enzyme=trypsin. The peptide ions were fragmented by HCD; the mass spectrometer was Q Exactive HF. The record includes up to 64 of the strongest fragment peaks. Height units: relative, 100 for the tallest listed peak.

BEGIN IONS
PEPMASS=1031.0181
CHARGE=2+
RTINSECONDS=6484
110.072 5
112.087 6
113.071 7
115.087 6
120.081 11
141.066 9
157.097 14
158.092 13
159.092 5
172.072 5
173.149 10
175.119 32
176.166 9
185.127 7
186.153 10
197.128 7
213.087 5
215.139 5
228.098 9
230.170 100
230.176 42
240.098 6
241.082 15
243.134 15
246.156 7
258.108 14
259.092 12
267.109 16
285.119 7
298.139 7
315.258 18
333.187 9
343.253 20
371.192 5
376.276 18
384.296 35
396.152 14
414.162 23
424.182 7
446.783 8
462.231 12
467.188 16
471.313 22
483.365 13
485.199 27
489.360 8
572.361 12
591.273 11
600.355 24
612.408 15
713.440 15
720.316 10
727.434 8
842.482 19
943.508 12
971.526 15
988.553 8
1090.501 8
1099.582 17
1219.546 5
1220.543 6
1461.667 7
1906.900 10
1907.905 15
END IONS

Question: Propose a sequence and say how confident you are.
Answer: [TMT6plex]-IQELEEQLEEEESAR
Conf.: 99%

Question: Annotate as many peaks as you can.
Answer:
ion	m/z
imm. R-NH3	112.087
y1-NH3	158.092
y1	175.119
tag ion	230.170
y2	246.156
a1	315.258
y3	333.187
b1	343.253
int. QEL	371.192
y4	462.231
b2	471.313
a3	572.361
y5	591.273
b3	600.355
b4	713.440
y6	720.316
b5	842.482
b6	971.526
y9	1090.501
b7	1099.582
y10	1219.546
y10+i	1220.543
y12	1461.667

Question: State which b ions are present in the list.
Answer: b1, b2, b3, b4, b5, b6 and b7.

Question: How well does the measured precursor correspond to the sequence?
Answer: With a calculated m/z of 1031.0129, the error comes to +5.0 ppm.